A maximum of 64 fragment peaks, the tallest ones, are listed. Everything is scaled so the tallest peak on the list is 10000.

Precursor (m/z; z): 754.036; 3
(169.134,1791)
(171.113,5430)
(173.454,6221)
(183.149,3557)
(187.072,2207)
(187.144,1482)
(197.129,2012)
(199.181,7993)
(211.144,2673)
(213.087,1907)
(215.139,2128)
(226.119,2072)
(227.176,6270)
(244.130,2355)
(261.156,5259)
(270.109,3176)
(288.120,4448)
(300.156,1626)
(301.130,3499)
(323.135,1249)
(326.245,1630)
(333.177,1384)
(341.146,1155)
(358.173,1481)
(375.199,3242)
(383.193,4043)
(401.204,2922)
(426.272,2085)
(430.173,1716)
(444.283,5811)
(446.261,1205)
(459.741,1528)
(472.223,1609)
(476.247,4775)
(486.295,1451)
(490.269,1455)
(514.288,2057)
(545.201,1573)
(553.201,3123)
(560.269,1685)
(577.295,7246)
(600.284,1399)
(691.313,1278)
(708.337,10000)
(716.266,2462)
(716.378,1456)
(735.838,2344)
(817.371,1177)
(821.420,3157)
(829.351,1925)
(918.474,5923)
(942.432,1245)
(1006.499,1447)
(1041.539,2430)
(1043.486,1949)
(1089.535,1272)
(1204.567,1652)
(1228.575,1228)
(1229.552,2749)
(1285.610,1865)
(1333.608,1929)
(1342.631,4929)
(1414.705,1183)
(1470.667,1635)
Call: IGETLIYHEN(+0.98)GNPLMTTNNK [98%]
Bond coverage: 16 of 19
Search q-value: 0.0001
Residues the ladder does not order: I1-G2, G11-N12, N19-K20
Ions assigned: b2+ = 171.113, internal PL-CO = 183.149, internal GE = 187.072, internal TL-CO = 187.144, internal TL-H2O = 197.129, internal LI-CO = 199.181, internal PL = 211.144, internal TL = 215.139, internal LI = 227.176, y2-NH3+ = 244.130, y2+ = 261.156, internal GET-H2O = 270.109, internal GET = 288.120, b3+ = 300.156, internal YH = 301.130, y3-NH3+ = 358.173, y3+ = 375.199, b4-H2O+ = 383.193, b4+ = 401.204, internal YHE = 430.173, y8++ = 459.741, y4+ = 476.247, a5+ = 486.295, b5+ = 514.288, internal YHEN(+0.98) = 545.201, y5-NH3+ = 560.269, y5+ = 577.295, y6-NH3+ = 691.313, y6+ = 708.337, y13++ = 735.838, y14++ = 817.371, y7+ = 821.420, y8+ = 918.474, y10+ = 1089.535, y11+ = 1204.567, y12+ = 1333.608, b12+ = 1342.631, y13+ = 1470.667

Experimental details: Sample: Fusobacterium nucleatum subsp. nucleatum ATCC 23726. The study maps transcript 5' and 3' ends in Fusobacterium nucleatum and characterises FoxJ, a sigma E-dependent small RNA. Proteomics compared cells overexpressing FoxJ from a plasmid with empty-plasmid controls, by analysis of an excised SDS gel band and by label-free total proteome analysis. The peptides come from proteins digested with trypsin. Instrument = Orbitrap Fusion; fragmentation = HCD.